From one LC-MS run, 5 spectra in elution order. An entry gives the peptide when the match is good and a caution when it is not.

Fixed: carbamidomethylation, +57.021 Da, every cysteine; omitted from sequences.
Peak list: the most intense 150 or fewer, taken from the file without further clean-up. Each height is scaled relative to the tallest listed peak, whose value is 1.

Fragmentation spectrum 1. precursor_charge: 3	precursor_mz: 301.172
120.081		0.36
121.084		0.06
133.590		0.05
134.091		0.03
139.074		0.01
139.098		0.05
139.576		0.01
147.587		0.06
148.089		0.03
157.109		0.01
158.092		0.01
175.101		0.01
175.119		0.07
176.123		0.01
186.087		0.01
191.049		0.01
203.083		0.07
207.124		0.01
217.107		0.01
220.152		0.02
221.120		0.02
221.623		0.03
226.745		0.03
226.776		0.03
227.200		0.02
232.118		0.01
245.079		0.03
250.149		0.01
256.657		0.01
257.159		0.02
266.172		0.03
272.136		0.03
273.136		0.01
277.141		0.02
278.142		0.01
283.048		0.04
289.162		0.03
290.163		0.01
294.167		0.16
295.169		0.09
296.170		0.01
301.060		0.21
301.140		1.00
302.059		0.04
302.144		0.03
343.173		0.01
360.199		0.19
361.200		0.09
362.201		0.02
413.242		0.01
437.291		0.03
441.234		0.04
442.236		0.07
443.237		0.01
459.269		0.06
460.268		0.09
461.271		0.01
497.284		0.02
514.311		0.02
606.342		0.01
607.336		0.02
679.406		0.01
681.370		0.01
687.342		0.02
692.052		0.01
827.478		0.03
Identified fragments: 120.08 [imm(F)]; 360.20 [y3]; 294.17 [b2]; 361.20 [y3 M+1]; 175.12 [y1]; 442.24 [y4-NH3]; 121.08 [imm(F) M+1]; 459.27 [y4]; 147.59 [b2^2]; 441.23 [b3]; 266.17 [a2]; 289.16 [y2]; 221.62 [y4-NH3^2]; 272.14 [y2-NH3]; 362.20 [y3 M+2]; 277.14 [b2-NH3]; 221.12 [b3^2]; 343.17 [y3-NH3]; 158.09 [y1-NH3]; 186.09 [int AN]; 606.34 [y5]; 157.11 [y1-H2O]; 413.24 [a3]; 290.16 [y2 M+1]; 176.12 [y1 M+1]; 139.07 [b2-NH3^2]; 443.24 [y4-NH3 M+1]
Top candidate: RHFVANR isolated at M+2 (prob. 0.98)
Modifications: none
Chemical formula: C39H62N16O9

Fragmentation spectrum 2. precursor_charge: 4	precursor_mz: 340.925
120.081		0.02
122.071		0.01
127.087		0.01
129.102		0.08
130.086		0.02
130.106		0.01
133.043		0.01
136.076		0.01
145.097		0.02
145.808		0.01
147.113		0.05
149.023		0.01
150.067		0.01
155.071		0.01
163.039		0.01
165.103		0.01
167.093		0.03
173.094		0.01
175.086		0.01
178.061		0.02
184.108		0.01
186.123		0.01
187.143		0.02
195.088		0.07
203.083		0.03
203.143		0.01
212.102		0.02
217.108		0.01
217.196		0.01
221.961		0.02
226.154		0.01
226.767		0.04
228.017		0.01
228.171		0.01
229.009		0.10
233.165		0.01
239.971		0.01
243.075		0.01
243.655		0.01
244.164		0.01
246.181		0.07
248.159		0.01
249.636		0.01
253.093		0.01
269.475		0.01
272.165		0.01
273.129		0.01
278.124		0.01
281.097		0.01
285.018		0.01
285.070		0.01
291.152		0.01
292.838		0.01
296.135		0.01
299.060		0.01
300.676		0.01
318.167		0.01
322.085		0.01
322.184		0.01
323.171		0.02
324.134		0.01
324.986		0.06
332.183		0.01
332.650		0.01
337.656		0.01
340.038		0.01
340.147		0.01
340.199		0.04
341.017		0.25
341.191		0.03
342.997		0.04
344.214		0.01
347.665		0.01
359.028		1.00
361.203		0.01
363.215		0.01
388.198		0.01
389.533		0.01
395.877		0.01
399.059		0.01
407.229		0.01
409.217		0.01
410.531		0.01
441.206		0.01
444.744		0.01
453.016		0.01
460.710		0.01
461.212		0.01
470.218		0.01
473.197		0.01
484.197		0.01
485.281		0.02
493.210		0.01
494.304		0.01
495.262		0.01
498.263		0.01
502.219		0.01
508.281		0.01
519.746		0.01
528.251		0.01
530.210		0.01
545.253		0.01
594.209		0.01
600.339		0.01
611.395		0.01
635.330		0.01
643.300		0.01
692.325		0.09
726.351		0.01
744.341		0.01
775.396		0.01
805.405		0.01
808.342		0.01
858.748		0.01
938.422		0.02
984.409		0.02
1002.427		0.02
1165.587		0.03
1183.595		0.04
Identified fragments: 129.10 [y1-H2O]; 246.18 [y2]; 147.11 [y1]; 1183.60 [y11-CH4SO]; 130.09 [y1-NH3]; 635.33 [y5]; 498.26 [y4]; 228.17 [y2-H2O]; 726.35 [b7]; 249.64 [y4^2]; 409.22 [b4]; 361.20 [y3]; 318.17 [y5^2]; 130.11 [y1-H2O M+1]
Top candidate: LGHTLGM(ox)HHDVK (prob. 0.80)

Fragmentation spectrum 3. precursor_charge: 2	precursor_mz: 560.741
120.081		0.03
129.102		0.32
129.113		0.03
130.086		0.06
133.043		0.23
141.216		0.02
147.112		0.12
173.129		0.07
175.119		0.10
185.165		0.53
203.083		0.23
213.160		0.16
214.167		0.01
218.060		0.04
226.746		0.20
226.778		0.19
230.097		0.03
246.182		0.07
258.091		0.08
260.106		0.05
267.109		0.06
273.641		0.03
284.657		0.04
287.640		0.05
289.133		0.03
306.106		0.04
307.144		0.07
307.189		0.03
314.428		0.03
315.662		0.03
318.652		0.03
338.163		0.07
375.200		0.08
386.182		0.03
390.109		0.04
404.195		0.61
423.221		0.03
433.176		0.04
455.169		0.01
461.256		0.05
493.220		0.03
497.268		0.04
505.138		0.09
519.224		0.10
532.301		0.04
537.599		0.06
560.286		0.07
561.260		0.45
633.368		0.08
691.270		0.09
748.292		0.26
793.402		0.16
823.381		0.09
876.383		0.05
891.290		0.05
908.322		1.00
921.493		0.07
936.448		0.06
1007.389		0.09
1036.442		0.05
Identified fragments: 908.32 [y8]; 404.20 [y3]; 185.17 [a2]; 129.10 [y1-H2O]; 748.29 [y7]; 133.04 [imm(C(cam))]; 213.16 [b2]; 147.11 [y1]; 519.22 [y4]; 1007.39 [y9]; 691.27 [y6]; 258.09 [int PC]; 307.14 [y2]; 130.09 [y1-NH3]; 891.29 [y8-NH3]; 260.11 [int VC]; 218.06 [int CG]; 390.11 [int CGGD]; 289.13 [y2-H2O]; 230.10 [int PC-CO]
Top candidate: IVCGGDDPCK (prob. 0.99)
Modifications: only the fixed ones
Chemical formula: C44H73N13O17S2
Peptide ends: one end was not made by the enzyme

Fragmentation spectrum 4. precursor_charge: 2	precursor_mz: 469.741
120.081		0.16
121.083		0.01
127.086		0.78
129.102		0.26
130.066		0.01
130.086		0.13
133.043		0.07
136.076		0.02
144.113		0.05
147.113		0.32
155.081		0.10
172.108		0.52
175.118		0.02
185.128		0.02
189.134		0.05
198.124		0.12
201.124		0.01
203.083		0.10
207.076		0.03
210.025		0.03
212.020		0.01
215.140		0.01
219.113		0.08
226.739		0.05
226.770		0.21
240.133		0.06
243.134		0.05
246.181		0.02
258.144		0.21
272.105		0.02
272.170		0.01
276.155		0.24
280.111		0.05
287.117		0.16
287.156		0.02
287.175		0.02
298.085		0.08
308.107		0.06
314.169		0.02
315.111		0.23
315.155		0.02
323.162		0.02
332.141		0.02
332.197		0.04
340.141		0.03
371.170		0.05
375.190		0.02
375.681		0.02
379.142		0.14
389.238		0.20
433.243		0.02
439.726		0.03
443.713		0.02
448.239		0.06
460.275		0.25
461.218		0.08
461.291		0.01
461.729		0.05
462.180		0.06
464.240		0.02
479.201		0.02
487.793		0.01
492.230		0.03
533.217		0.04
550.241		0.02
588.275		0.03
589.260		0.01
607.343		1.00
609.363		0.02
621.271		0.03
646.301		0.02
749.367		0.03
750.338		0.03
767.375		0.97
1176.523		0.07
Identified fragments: 607.34 [y5]; 767.38 [y6]; 172.11 [b1]; 147.11 [y1]; 129.10 [y1-H2O]; 460.28 [y4]; 276.16 [y2]; 315.11 [b2-NH3]; 258.14 [y2-H2O]; 389.24 [y3]; 120.08 [imm(F)]; 379.14 [int CFA]; 130.09 [y1-NH3]; 219.11 [int FA]; 133.04 [imm(C(cam))]; 462.18 [b3-NH3]; 308.11 [int CF]; 243.13 [int LE]; 280.11 [int CF-CO]; 144.11 [a1]; 332.20 [int FAL]; 533.22 [b4-NH3]; 492.23 [int CFAL]; 749.37 [y6-H2O]; 332.14 [b2]; 185.13 [int AL]; 314.17 [int ALE]; 375.68 [y6-NH3^2]; 550.24 [b4]; 646.30 [b5-NH3]; 323.16 [b5-H2O^2]; 215.14 [int LE-CO]; 121.08 [imm(F) M+1]
Top candidate: (carb)-KCFALEK (prob. 0.90)
Modifications: carbamylation on the N-terminus
Chemical formula: C41H67N11O12S

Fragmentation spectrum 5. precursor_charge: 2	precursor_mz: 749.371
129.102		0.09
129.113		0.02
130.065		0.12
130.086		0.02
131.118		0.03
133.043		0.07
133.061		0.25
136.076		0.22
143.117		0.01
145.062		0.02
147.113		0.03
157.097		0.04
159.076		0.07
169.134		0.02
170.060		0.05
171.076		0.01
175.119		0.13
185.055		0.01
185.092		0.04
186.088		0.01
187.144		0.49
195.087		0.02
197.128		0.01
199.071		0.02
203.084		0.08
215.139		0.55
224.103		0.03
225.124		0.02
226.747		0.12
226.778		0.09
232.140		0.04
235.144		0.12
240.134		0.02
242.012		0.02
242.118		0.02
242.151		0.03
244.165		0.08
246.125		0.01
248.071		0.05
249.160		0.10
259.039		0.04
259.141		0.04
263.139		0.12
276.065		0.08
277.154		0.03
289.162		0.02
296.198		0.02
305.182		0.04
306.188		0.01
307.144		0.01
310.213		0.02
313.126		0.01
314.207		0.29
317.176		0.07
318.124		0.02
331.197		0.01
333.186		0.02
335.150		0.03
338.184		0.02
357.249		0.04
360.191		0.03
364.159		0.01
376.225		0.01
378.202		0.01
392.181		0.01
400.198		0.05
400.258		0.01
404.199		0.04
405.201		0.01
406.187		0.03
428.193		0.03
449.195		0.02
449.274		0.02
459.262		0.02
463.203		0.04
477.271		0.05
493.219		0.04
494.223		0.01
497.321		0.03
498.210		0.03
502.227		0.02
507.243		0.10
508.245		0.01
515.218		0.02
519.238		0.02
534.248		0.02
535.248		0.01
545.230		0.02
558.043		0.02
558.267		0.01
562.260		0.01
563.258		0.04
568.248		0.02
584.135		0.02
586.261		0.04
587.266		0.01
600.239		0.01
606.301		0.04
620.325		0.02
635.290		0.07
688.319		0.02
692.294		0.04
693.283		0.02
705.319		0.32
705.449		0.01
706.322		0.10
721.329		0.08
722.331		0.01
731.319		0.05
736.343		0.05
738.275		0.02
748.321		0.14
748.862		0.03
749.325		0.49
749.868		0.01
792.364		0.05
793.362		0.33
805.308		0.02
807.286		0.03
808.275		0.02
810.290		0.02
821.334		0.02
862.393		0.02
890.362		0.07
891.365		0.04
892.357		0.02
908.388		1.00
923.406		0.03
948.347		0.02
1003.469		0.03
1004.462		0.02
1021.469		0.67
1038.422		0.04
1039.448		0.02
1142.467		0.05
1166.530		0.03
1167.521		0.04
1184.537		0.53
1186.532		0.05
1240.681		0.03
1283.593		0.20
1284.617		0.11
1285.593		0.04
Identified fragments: 908.39 [y8]; 1021.47 [y9]; 215.14 [b2]; 1184.54 [y10]; 187.14 [a2]; 793.36 [y7]; 314.21 [b3]; 136.08 [imm(Y)]; 175.12 [y1]; 235.14 [int VY-CO]; 263.14 [int VY]; 249.16 [int YL-CO]; 159.08 [int GT]; 133.04 [imm(C(cam))]; 635.29 [y5]; 477.27 [b4]; 736.34 [y6]; 1167.52 [y10-NH3]; 335.15 [y2]; 406.19 [y3]; 277.15 [int YL]; 1166.53 [y10-H2O]; 1003.47 [y9-H2O]; 534.25 [y4]; 318.12 [y2-NH3]; 459.26 [b4-H2O]; 449.27 [a4]; 296.20 [b3-H2O]; 129.11 [imm(R)]; 376.23 [int IVY]; 392.18 [int YLN(deam)]; 535.25 [y4 M+1]; 197.13 [b2-H2O]
Top candidate: TIVYLN(deam)GTTQACR (prob. 0.99)
Modifications: deamidation on N6
Chemical formula: C63H104N18O22S

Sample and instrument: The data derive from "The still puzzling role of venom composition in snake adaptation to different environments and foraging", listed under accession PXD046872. Venoms from five sympatric pit viper species (Bothrocophias hyoprora, Bothrops taeniatus, Bothrops bilineatus smaragdinus, Bothrops brazili, Bothrops atrox) collected in the wild in the Amazon rainforest were compared. The aim was to see whether venom composition relates to arboreal versus terrestrial habitat or to species dispersal. Venom gland transcriptomes served as the database for shotgun proteomics of venoms pooled per species, each injected three times. Experimental condition: material: venom (pooled per species); extract: in-solution tryptic digest (FASP); setting: wild-caught, Amazon rainforest. Proteins were subjected to digestion with trypsin. Which instrument? Orbitrap Exploris 480.